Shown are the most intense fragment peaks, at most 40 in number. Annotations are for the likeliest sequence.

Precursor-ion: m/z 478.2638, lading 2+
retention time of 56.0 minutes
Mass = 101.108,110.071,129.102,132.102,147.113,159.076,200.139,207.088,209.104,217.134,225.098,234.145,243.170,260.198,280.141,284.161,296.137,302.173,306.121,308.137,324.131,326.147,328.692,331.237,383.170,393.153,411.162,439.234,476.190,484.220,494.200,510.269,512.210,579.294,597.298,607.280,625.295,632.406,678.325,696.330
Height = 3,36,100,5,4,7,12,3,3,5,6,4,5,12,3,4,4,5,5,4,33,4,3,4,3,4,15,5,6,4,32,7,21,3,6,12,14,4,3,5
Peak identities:
* 132.102 = y(1)
* 260.198 = y(2)
* 331.237 = y(3)
* 324.131 = b(3)
* 411.162 = b(4)
* 512.210 = b(5)
* 625.295 = b(6)
* 696.330 = b(7)
* 243.170 = y(2)-NH3
* 306.121 = b(3)-H2O
* 393.153 = b(4)-H2O
* 494.200 = b(5)-H2O
* 607.280 = b(6)-H2O
* 678.325 = b(7)-H2O
* 159.076 = a(2)
* 296.137 = a(3)
* 383.170 = a(4)
* 597.298 = a(6)
* 200.139 = internal AK
* 207.088 = internal HS-H2O
* 209.104 = internal AH
* 225.098 = internal HS
* 284.161 = internal STL-H2O
* 302.173 = internal STL
* 308.137 = internal HST-H2O
* 326.147 = internal HST
* 101.108 = imm(K)
* 110.071 = imm(H)
Best hit: DAHSTLAKI [0.99]
PTMs: none; Formula: C41H70N12O14; Monoisotopic mass: 954.5134 Da; Matched intensity: 65%; Backbone bonds with an ion: 6 of 8; Protein match: Tumor necrosis factor receptor superfamily member 4 (TNFRSF4, P43489); Residues: 269-277; Species: Homo sapiens

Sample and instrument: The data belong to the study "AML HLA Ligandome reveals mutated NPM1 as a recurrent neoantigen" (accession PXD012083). The sample derives from Homo sapiens. Cell lysis, HLA class I capture with W6/32 or HLA-DR capture with L243 on Protein A Sepharose, acetic acid elution, MWCO filtration, C18 StageTip desalting; nanoLC-MS/MS on in-house C18 columns, Orbitrap Elite (patients) or Fusion Lumos (cell lines). Recorded for this sample: material: peripheral blood mononuclear cells; clinical group: acute myeloid leukemia; extract: HLA-bound peptides (immunoprecipitation). The peptides were not produced by a protease digestion step. Ion dissociation was performed by HCD.